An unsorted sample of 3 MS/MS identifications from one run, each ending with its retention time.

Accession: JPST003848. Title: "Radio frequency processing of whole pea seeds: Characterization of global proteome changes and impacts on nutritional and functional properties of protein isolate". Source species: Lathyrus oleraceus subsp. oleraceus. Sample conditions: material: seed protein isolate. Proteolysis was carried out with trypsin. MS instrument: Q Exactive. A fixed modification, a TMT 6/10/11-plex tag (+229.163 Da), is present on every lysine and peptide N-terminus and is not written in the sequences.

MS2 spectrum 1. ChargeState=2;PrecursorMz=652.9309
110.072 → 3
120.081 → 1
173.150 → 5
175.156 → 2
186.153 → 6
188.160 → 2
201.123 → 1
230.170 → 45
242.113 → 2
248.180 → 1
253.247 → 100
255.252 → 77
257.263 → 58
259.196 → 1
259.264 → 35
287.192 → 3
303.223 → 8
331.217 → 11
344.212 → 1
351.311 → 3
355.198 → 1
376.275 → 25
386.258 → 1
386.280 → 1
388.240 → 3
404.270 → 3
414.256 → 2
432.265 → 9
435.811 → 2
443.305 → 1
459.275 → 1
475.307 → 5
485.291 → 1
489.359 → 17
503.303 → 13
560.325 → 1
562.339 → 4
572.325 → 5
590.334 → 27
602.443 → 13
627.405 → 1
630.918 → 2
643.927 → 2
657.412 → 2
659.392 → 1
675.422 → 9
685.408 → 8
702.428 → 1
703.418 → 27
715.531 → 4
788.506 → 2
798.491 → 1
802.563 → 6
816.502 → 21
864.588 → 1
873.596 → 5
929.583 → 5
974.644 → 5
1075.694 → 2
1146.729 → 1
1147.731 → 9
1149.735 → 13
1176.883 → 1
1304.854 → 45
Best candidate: TTASLLLK
Probability correct: 99%
Marked peaks: 230.170 whole tag, 303.223 a(1), 331.217 b(1), 376.275 y(1), 404.270 a(2), 414.256 b(2)-H2O, 432.265 b(2), 475.307 a(3), 485.291 b(3)-H2O, 489.359 y(2), 503.303 b(3), 562.339 a(4), 572.325 b(4)-H2O, 590.334 b(4), 602.443 y(3), 643.927 precursor-H2O++, 675.422 a(5), 685.408 b(5)-H2O, 703.418 b(5), 715.531 y(4), 788.506 a(6), 798.491 b(6)-H2O, 802.563 y(5), 816.502 b(6), 873.596 y(6), 929.583 b(7), 974.644 y(7), 1304.854 precursor
Eluted at 54.6 min

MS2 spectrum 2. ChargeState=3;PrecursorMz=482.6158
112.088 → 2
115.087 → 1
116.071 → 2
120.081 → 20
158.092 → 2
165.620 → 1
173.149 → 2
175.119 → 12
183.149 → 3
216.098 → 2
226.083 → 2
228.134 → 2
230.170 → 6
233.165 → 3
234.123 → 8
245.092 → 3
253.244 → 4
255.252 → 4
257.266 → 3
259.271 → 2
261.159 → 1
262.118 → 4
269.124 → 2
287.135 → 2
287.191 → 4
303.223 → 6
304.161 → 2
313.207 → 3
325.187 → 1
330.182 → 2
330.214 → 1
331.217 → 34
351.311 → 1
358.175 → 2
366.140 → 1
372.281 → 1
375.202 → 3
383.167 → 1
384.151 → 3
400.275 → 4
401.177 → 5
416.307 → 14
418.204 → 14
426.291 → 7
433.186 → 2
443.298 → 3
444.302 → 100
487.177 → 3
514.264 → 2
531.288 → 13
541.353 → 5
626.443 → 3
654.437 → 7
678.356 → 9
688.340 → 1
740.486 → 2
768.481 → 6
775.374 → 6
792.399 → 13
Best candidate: TLPINFLNER
Probability correct: 99%
Marked peaks: 112.088 imm(R-NH3), 120.081 imm(F), 158.092 y(1)-NH3, 175.119 y(1), 228.134 internal IN, 230.170 whole tag, 233.165 internal FL-CO, 234.123 internal NF-CO, 261.159 internal FL, 262.118 internal NF, 287.135 y(2)-NH3, 303.223 a(1), 304.161 y(2), 325.187 internal PIN, 331.217 b(1), 375.202 internal INF, 401.177 y(3)-NH3, 416.307 a(2), 418.204 y(3), 426.291 b(2)-H2O, 444.302 b(2), 514.264 y(4)-NH3, 531.288 y(4), 541.353 b(3), 626.443 a(4), 654.437 b(4), 678.356 y(5), 740.486 a(5), 768.481 b(5), 775.374 y(6)-NH3, 792.399 y(6)
Eluted at 66.7 min

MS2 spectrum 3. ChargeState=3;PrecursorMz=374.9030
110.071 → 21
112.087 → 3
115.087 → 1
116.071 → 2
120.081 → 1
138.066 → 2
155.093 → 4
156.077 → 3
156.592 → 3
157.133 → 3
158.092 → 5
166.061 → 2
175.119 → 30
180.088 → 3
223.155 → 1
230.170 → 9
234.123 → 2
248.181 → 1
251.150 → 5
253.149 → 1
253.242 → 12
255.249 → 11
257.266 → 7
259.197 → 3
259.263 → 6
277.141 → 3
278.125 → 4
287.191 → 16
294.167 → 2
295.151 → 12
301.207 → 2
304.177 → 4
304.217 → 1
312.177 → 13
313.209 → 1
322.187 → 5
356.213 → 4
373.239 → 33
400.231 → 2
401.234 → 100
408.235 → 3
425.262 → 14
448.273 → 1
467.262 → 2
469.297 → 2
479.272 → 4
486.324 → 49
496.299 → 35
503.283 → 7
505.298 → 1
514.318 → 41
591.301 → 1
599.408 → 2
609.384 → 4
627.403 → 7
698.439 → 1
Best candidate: GNLLALHR
Probability correct: 99%
Marked peaks: 110.071 imm(H), 112.087 imm(R-NH3), 156.592 y(2)++, 158.092 y(1)-NH3, 175.119 y(1), 223.155 internal LH-CO, 230.170 whole tag, 251.150 internal LH, 259.197 a(1), 287.191 b(1), 294.167 y(2)-H2O, 295.151 y(2)-NH3, 312.177 y(2), 322.187 internal ALH, 373.239 a(2), 401.234 b(2), 408.235 y(3)-NH3, 425.262 y(3), 479.272 y(4)-NH3, 486.324 a(3), 496.299 y(4), 514.318 b(3), 599.408 a(4), 609.384 y(5), 627.403 b(4), 698.439 b(5)
Eluted at 36.6 min